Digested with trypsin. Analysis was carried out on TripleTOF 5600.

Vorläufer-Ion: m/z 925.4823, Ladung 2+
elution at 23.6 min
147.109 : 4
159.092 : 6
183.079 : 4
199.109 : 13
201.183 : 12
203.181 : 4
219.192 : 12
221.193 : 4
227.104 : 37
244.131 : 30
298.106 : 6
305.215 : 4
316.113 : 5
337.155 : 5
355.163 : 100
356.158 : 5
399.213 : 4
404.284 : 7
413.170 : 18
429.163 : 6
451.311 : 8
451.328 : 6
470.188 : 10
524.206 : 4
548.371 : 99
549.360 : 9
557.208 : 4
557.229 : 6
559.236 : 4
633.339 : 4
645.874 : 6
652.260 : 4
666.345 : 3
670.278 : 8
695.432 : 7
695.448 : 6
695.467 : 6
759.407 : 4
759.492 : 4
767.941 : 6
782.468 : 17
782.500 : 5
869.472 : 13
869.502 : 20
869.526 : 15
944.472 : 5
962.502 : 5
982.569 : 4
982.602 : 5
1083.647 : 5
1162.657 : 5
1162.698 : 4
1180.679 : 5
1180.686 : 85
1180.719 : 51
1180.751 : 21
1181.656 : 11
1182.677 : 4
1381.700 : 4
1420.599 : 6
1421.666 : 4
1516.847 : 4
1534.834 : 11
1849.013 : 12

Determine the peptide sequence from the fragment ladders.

The precursor at m/z 925.4823 with charge 2+ has a neutral mass of 1848.950 Da.

The y series goes from the C-terminus, and its starting value is water plus a proton (19.018):
y1 451.311: +432.293 = K(+304.21)
y2 548.371: +97.060 = P
y3 695.432: +147.061 = F
y4 782.468: +87.036 = S
y5 869.502: +87.034 = S
y6 982.602: +113.100 = L/I
y7 1083.647: +101.045 = T
y8 1180.686: +97.039 = P
y 1534.834: +354.148 = a gap that this step does not resolve
From the end of the y ladder to the whole peptide (MH+): 315.12 = perhaps E + W (order unknown)

b ions read from the N-terminal end; the starting point is a proton (1.007):
b 316.113: +315.106 = perhaps E + W (order unknown)
b 413.170: +97.057 = P
b 670.278: +257.108 = perhaps A + W, or E + Q (order unknown)

Sequence with mass gaps: [315.106 Da]P[257.108 Da]PTLSSFPK[iTRAQ8plex]. Mass does not tell L from I, so L stands for either.

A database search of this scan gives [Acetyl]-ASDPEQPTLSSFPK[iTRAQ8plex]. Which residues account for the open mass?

The gap of 315.106 is [Acetyl]-ASD, calculated 315.107.
The gap of 257.108 is EQ, calculated 257.101.
Its calculated mass is 1848.941 Da, and the precursor gives 1848.950.

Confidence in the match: 0.99
Fragment annotation:
m/z 451.311: y1
m/z 548.371: y2
m/z 695.432: y3
m/z 782.468: y4
m/z 869.502: y5
m/z 982.602: y6
m/z 1083.647: y7
m/z 1180.686: y8
m/z 1534.834: y11
m/z 316.113: b3
m/z 413.170: b4
m/z 670.278: b6
m/z 1162.698: y8-18
m/z 645.874: y9-18^2+
m/z 1516.847: y11-18
m/z 759.407: y11-17^2+
m/z 183.079: b2-18
m/z 298.106: b3-18
m/z 524.206: b5-18
m/z 652.260: b6-18
m/z 355.163: int(PEQ)
m/z 429.163: int(SDPE)
m/z 470.188: int(DPEQ)
m/z 666.345: int(PEQPTL)
m/z 305.215: tag ion